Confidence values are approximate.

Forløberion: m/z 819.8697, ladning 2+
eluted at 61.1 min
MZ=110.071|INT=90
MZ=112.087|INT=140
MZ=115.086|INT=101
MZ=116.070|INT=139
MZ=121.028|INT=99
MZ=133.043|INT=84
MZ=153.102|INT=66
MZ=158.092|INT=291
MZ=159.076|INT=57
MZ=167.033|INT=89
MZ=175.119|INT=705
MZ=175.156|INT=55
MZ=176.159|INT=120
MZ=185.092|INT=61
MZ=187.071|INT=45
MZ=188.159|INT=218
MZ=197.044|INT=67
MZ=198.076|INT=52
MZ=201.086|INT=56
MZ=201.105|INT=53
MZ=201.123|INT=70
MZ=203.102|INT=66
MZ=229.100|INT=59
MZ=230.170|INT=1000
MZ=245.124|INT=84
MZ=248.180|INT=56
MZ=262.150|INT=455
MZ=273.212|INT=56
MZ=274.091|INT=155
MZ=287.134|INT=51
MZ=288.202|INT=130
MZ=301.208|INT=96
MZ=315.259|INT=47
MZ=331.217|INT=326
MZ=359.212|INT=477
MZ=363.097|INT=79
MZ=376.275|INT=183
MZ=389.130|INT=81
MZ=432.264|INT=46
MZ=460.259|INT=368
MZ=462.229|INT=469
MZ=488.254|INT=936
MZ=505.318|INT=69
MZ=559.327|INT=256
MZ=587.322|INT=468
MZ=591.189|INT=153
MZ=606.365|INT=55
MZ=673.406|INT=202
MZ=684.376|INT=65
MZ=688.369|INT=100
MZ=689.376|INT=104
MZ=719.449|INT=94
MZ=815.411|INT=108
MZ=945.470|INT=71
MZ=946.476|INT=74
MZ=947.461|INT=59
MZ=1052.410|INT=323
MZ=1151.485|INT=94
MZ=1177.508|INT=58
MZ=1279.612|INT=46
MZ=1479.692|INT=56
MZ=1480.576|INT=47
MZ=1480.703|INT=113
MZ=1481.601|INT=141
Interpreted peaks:
175.119: y1
262.150: y2
462.229: y4
1052.410: y9
1151.485: y10
359.212: b1
488.254: b2
587.322: b3
684.376: b4
815.411: b5
1177.508: b8
158.092: y1-NH3
245.124: y2-NH3
331.217: a1
460.259: a2
559.327: a3
159.076: internal-DA-CO
187.071: internal-DA
201.086: internal-AE
201.105: internal-PM-CO
229.100: internal-PM
363.097: internal-C[+57.0215]SD
389.130: internal-PMC[+57.0215]
591.189: internal-PMC[+57.0215]SD
112.087: imm. R-NH3
133.043: imm. C(cam)
230.170: cleaved tag
Assignment: [+229.1629]-EEVPMC[+57.0215]SDAESR (confident)
Molecular formula: C62[13C]4H108N17[15N]O26S2 | Error: +1.2 ppm | Share of listed intensity explained: 69% | Backbone bonds with an ion: 8 of 11 | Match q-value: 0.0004 | Species: Homo sapiens | Order not fixed by the main ion series: C6-D8, A9-E10

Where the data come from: Organism: Homo sapiens. Digestion of the proteins employed trypsin. Instrument: Q Exactive.